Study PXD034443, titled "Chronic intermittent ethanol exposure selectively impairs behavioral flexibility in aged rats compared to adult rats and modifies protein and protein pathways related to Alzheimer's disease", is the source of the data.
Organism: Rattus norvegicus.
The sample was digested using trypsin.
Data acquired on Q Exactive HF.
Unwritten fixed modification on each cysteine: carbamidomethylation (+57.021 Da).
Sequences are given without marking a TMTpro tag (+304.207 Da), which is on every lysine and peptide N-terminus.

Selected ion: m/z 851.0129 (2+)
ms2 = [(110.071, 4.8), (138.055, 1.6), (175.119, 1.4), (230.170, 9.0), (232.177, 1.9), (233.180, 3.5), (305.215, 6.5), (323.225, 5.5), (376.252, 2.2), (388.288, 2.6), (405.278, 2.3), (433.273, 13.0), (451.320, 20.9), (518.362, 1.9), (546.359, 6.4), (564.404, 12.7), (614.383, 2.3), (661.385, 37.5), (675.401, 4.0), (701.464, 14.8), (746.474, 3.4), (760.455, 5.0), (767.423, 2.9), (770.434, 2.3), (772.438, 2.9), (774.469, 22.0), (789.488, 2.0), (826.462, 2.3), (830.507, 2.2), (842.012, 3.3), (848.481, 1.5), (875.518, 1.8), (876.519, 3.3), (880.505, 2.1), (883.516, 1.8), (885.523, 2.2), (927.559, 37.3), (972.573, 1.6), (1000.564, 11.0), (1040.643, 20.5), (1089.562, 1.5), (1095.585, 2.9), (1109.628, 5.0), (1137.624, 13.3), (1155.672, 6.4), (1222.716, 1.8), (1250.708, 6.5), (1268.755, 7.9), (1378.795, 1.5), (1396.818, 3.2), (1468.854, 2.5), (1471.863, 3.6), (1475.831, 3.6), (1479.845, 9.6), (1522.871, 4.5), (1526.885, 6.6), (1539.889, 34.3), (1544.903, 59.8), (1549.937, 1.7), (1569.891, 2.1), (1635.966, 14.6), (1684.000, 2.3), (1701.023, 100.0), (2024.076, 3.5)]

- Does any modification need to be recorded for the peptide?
  No reportable modification.

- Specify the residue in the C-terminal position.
  K = lysine.

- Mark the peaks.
  m/z 451.32: y1
m/z 564.40: y2
m/z 701.46: y3
m/z 830.51: y4
m/z 927.56: y5
m/z 1040.64: y6
m/z 1155.67: y7
m/z 1268.76: y8
m/z 433.27: b1
m/z 546.36: b2
m/z 661.39: b3
m/z 774.47: b4
m/z 1000.56: b6
m/z 1137.62: b7
m/z 1250.71: b8
m/z 405.28: a1
m/z 518.36: a2
m/z 746.47: a4
m/z 972.57: a6
m/z 1109.63: a7
m/z 1222.72: a8
m/z 842.01: precursor-H2O^2
m/z 1701.02: precursor
m/z 110.07: imm H
m/z 305.22: whole tag

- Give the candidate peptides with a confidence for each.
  {"QLDLPEHLK": 0.99}

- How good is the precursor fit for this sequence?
  We calculate m/z 851.0132, so the error is -0.3 ppm.

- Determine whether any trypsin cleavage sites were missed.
  Missed cleavages: none.